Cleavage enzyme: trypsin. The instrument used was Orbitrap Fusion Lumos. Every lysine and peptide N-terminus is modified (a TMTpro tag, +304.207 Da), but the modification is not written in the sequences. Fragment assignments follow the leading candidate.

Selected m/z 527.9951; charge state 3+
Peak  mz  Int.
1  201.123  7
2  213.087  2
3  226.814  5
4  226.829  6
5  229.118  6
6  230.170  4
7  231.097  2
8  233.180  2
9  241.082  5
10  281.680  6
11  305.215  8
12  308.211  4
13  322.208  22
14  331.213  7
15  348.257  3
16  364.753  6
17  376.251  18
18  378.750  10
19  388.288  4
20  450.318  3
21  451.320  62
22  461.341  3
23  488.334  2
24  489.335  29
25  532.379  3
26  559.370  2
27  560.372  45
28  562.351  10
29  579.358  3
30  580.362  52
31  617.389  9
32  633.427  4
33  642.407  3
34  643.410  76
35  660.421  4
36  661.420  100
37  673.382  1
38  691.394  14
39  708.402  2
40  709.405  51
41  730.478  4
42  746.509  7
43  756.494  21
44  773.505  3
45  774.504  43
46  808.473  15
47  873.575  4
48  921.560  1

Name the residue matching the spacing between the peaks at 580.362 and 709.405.
The difference is 129.043, which corresponds to glutamate (E), residue mass 129.043.

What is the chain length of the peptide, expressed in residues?
Peptide length = 9 residues.

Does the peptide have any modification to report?
No.

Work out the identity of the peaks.
y1 451.320 | y2 580.362 | y3 709.405 | y4 808.473 | y5 921.560 | b1 376.251 | b2 489.335 | b3 560.372 | b4 661.420 | b5 774.504 | b6 873.575 | y2-H2O 562.351 | y2-H2O²⁺ 281.680 | y3-H2O 691.394 | b4-H2O 643.410 | b5-H2O 756.494 | a1 348.257 | a2 461.341 | a3 532.379 | a4 633.427 | a5 746.509 | internal-VE-CO 201.123 | internal-VE 229.118 | cleaved tag 305.215

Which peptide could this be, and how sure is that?
1. ALATLVEEK - confident

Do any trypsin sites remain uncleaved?
No, none.

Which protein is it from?
Malate dehydrogenase (mdh, Q6MM15), residues 354 to 362.

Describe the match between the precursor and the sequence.
The error is 0.0 ppm relative to the theoretical m/z of 527.9951.